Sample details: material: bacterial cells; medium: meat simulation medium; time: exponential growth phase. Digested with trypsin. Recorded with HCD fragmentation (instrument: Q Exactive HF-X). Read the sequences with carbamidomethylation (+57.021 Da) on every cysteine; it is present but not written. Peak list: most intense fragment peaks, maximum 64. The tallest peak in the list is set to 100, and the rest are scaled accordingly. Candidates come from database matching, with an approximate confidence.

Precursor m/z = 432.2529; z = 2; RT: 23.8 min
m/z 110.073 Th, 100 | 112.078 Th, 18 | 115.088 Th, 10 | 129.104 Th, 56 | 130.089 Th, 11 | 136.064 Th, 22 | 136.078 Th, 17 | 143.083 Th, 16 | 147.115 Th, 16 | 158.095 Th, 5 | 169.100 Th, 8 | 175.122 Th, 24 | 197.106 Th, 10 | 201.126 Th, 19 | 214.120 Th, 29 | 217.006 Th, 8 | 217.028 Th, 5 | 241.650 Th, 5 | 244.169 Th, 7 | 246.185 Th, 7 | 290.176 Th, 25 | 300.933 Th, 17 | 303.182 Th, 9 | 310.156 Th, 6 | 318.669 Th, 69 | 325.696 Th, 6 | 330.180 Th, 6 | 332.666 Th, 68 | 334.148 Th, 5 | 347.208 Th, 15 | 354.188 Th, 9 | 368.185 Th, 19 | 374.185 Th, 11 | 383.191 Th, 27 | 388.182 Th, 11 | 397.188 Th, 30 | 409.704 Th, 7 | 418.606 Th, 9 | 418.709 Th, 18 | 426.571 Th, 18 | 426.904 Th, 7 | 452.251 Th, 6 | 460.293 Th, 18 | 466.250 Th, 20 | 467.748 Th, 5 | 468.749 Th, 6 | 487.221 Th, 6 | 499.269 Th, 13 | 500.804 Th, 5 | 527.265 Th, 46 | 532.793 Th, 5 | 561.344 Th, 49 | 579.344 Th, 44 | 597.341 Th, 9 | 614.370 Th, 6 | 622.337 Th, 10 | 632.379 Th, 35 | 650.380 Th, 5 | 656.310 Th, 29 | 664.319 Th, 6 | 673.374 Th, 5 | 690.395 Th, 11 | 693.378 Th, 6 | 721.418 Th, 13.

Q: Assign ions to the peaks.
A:
110.073 → H immonium
115.088 → a2
143.083 → b2
158.095 → y1-NH3
175.122 → y1
214.120 → b3
241.650 → y4^2+
290.176 → y5^2+
325.696 → y6^2+
579.344 → y5
650.380 → y6
721.418 → y7

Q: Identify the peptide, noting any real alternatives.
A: AAAAPHLGR
How sure: 98%
Other candidates: none found

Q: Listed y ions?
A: y1, y4, y5, y6 and y7.

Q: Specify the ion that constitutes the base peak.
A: The peak at m/z 110.073 belongs to H immonium, i.e. the immonium ion of histidine.

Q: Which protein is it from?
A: p-aminobenzoyl-glutamate hydrolase subunit B (abgB, A0A2X0QIE0, Brochothrix thermosphacta), residues 196 to 204; it is shared, with other genes numbering 1.

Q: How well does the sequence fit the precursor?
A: Referenced to the computed m/z of 432.2459, the error is +16.1 ppm.